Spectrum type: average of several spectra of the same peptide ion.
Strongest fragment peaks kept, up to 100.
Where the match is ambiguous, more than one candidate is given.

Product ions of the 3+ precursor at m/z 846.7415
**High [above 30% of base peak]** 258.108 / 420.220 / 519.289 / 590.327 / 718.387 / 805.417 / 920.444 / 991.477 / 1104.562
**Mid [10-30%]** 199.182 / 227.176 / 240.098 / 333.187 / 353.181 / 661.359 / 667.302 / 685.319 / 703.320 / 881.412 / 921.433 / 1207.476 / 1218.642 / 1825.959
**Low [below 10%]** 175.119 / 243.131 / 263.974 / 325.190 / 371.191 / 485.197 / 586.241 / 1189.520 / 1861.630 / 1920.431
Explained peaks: 175.119 (y(1)+ +R), 333.187 (y(3)+ +GT), 420.220 (y(4)+ +S), 519.289 (y(5)+ +V), 590.327 (y(6)+ +A), 661.359 (y(7)+ +A), 718.387 (y(8)+ +G), 805.417 (y(9)+ +S), 920.444 (y(10)+ +D), 991.477 (y(11)+ +A), 1104.562 (y(12)+ +L), 703.320 (b(8)+), 485.197 (b(6)-H2O+), 586.241 (b(7)-H2O+), 685.319 (b(8)-H2O+), 199.182 (internal LL-CO), 227.176 (internal LL), 921.433 (y(10)+ iso1)
Top candidate: N[Deamidated]GGTATTVSM[Oxidation]GNGGVLLADSGAAVSGTR
ID confidence: 90%
Modified residues: deamidation on N1 and oxidation on M10
Molecular formula: C101H172N32O42S
Calculated mass: 2537.2028 Da
Matched intensity: 76%
Bonds covered: 12 of 27
Organism: Escherichia coli

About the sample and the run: The material is from Escherichia coli. Precursor fragmentation: HCD.